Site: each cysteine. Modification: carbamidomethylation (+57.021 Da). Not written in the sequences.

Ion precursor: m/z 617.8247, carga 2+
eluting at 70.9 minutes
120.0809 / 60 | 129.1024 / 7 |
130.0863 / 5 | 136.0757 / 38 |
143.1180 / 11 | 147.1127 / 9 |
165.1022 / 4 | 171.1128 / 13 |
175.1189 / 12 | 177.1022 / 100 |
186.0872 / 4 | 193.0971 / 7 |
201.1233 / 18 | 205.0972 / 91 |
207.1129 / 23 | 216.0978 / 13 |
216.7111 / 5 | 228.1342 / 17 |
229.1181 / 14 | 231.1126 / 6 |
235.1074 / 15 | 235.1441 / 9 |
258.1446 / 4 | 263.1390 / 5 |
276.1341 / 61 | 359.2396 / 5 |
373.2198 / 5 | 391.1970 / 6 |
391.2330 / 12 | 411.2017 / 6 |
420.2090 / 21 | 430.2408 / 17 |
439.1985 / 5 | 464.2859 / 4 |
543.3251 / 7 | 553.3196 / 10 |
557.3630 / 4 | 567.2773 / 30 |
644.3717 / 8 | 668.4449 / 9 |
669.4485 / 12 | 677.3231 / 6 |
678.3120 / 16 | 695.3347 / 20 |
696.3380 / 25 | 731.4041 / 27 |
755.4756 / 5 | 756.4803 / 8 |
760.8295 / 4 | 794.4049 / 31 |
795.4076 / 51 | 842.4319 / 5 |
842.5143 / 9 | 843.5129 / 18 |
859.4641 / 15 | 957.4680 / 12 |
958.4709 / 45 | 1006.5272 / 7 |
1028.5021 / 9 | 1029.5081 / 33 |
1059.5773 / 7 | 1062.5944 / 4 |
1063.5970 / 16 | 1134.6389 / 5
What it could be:
1. DLFQSTIGPTR, 99%
Modified residues: none
Formula: C54H87N15O18
Theoretical neutral mass: 1233.6354 Da
Precursor error: -0.4 ppm
Matched intensity: 18%
Backbone bonds with an ion: 8 of 10
Protein match: RRM motif-containing protein (A0A0F7SUJ4)
Location: 106-116
Species: Phaffia rhodozyma
Marked peaks:
120.08 immonium F
175.12 y1
201.12 a2
229.12 b2
373.22 y3
430.24 y4
543.33 y5
644.37 y6
731.40 y7
842.43 y8-NH3
859.46 y8
1006.53 y9
Looks chimeric with: GFAYVQFGSEK (2+), giving y1 147.11, b2 205.10, b3 276.13, y4 420.21, b4 439.20, y5 567.28, y6 695.33, y7 794.40, y8 957.47, y9 1028.50

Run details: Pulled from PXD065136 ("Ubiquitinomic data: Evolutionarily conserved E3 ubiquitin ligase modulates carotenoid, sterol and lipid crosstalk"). Origin (species): Phaffia rhodozyma. Conditions of this sample: strain: CBS 6938; material: cells; time: 12 h culture; extract: K-ε-GG ubiquitin remnant peptide enrichment. The protein sample was treated with trypsin for digestion. Run on Q Exactive HF-X, fragmented with HCD.